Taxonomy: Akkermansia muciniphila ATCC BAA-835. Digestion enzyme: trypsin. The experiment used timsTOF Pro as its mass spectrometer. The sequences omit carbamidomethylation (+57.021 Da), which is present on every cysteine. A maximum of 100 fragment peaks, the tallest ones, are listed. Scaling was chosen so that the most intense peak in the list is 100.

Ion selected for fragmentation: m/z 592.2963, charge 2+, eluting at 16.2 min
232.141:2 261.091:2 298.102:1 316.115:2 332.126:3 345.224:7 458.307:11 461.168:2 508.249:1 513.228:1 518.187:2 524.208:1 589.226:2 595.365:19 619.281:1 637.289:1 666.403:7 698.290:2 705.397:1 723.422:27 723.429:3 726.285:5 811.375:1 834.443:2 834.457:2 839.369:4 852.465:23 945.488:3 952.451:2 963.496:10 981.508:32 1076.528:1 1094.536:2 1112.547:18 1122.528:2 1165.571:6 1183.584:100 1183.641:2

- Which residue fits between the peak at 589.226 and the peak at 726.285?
  The spacing comes out at 137.059. That corresponds to histidine (H), residue mass 137.059.

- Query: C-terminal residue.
  That is arginine (R).

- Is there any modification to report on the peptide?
  No, none.

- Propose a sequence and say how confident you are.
  AMEEGAHLLGR
Posterior probability: 99%

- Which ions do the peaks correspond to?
  * 1183.58 = parent
* 981.51 = y9
* 852.47 = y8
* 595.37 = y5
* 1112.55 = y10
* 458.31 = y4
* 963.50 = y9-H2O
* 345.22 = y3
* 666.40 = y6
* 726.29 = b7
* 839.37 = b8
* 332.13 = b3
* 723.43 = y7
* 1094.54 = y10-H2O
* 232.14 = y2
* 698.29 = a7
* 261.09 = internal ME
* 834.46 = y8-H2O
* 518.19 = b5
* 589.23 = b6
* 316.12 = internal EEG
* 952.45 = b9
* 461.17 = b4
* 811.38 = a8
* 298.10 = internal EEG-H2O